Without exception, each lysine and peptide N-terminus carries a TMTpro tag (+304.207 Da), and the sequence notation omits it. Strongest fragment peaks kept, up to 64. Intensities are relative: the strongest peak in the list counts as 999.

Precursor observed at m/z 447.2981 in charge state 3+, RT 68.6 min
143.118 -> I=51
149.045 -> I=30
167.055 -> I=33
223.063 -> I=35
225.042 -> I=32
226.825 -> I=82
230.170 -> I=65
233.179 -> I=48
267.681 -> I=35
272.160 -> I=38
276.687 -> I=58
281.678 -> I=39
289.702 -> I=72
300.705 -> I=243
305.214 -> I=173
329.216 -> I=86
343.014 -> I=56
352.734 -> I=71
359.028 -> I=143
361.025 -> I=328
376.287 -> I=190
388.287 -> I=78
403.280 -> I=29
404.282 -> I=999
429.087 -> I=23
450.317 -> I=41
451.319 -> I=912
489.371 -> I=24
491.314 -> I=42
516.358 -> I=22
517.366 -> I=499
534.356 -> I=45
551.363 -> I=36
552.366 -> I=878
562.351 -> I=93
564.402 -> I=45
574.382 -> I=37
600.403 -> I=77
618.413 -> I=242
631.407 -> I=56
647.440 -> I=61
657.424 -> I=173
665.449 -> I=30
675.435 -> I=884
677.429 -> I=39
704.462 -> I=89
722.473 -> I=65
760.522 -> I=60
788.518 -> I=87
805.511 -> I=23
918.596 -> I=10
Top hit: VLTGLTK
Match confidence: very high, 99%
Elemental formula: C49[13C]14H112N10[15N]4O16
Error: -0.5 ppm
Explained intensity: 75%
Observed mass: 1338.872 Da
Ions assigned: 267.681 (y2-18(2+)), 272.160 (internal LTG), 276.687 (y2(2+)), 305.214 (tag ion), 352.734 (y4-18(2+)), 376.287 (a1), 404.282 (b1), 451.319 (y1), 489.371 (a2), 517.366 (b2), 534.356 (y2-18), 552.366 (y2), 600.403 (b3-18), 618.413 (b3), 647.440 (y3-18), 657.424 (b4-18), 665.449 (y3), 675.435 (b4), 704.462 (y4-18), 722.473 (y4), 760.522 (a5), 788.518 (b5), 805.511 (y5-18), 918.596 (y6-18)

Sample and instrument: The digest was prepared with trypsin. Mass spectrometer: Orbitrap Fusion Lumos.